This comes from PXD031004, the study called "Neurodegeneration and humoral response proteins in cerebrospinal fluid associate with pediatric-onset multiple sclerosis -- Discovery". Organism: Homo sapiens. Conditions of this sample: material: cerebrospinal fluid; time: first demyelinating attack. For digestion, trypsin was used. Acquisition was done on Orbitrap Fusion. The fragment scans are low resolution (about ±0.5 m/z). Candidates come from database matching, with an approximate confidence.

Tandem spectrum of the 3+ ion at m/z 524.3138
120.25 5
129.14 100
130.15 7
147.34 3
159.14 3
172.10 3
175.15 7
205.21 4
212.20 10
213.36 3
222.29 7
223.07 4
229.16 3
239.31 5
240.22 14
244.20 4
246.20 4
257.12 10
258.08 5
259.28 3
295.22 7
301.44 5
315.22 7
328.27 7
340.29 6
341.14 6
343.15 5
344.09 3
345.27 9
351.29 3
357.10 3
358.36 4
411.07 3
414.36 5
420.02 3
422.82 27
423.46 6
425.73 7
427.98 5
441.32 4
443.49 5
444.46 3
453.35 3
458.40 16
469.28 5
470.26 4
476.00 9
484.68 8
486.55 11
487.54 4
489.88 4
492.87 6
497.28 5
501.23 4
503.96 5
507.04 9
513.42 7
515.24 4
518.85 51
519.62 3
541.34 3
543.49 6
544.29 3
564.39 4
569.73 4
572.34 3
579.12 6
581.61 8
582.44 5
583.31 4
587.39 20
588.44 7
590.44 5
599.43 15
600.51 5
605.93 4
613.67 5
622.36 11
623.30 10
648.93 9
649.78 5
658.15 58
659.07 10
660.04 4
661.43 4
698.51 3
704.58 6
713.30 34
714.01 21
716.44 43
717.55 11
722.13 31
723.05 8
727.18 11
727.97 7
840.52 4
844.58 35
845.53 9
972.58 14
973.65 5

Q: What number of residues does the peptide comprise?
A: It has 13 residues.

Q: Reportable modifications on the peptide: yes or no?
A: No, none to report.

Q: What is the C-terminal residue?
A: Residue: lysine (K).

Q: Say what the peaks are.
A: 716.44 y6; 844.58 y7; 422.82 y7(2+); 972.58 y8; 244.20 b2; 727.18 b6; 713.30 b12(2+); 129.14 y1-H2O; 345.27 a3; 458.40 y4-NH3 or a4; 599.43 b5 or b10(2+); 717.55 y6 isotope; 845.53 y7 isotope; 973.65 y8 isotope

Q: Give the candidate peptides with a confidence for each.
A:
- ENELLQKKITNLK (85%)
- none of these (15%)

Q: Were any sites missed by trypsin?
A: Count: 2. Location: after K7 and K8.

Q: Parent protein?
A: Girdin (CCDC88A, Q3V6T2), residues 640 to 652.

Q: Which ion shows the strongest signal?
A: The ion y1-H2O accounts for m/z 129.14: the last residue (K), charge 1+ after loss of water.